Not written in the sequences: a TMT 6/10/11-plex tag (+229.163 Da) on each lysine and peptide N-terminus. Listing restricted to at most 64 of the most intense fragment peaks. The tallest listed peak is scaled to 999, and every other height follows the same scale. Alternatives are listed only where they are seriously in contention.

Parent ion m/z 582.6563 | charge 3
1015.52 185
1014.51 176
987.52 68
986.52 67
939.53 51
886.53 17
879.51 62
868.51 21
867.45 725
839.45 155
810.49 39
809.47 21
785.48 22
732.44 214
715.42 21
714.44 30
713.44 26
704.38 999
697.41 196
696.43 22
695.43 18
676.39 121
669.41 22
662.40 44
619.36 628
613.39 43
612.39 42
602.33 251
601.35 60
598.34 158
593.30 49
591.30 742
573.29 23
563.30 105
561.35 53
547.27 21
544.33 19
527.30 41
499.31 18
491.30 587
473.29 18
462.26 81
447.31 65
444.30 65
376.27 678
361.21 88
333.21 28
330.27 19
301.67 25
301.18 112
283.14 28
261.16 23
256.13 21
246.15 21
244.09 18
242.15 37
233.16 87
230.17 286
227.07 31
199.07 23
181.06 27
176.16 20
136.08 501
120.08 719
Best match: MTELYFLQDK, probability 99%
Chemical formula: C75[13C]8H130N14[15N]2O22S | Theoretical neutral mass: 1744.9475 Da | Mass error: -0.3 ppm | Explained intensity: 86% | Bonds covered: 9 of 9 | Source protein: Ubiquinone biosynthesis protein COQ9, mitochondrial (Coq9, Q8MKN0) | Residues: 260-269 | Species: Drosophila melanogaster | Precursor neutral mass: 1744.947 Da | Residues the ladder does not order: none
Labelled peaks: 120.08 Imm-F, 136.08 Imm-Y, 230.17 tag ion, 233.16 FL-28 internal, 242.15 LQ internal, 244.09 QD internal, 246.15 y(2)^2+, 261.16 FL internal, 301.18 y(3)-18^2+, 301.67 y(3)-17^2+, 333.21 a(1), 361.21 b(1), 376.27 y(1), 462.26 b(2), 473.29 y(2)-18, 491.30 y(2), 563.30 a(3), 573.29 b(3)-18, 591.30 b(3), 601.35 y(3)-18, 602.33 y(3)-17, 619.36 y(3), 676.39 a(4), 704.38 b(4), 715.42 y(4)-17, 732.44 y(4), 839.45 a(5), 867.45 b(5), 879.51 y(5), 986.52 a(6), 987.52 a(6) 13C, 1014.51 b(6), 1015.52 b(6) 13C

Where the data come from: Sample from Drosophila melanogaster. Recorded for this sample: run type: fraction series; strain: w1118; material: thorax (skeletal muscle), male; mixed conditions: age 1 week and 8 weeks; fraction: 1. The proteins were cleaved with trypsin. Fragmentation was carried out by HCD, with Orbitrap Fusion as the instrument.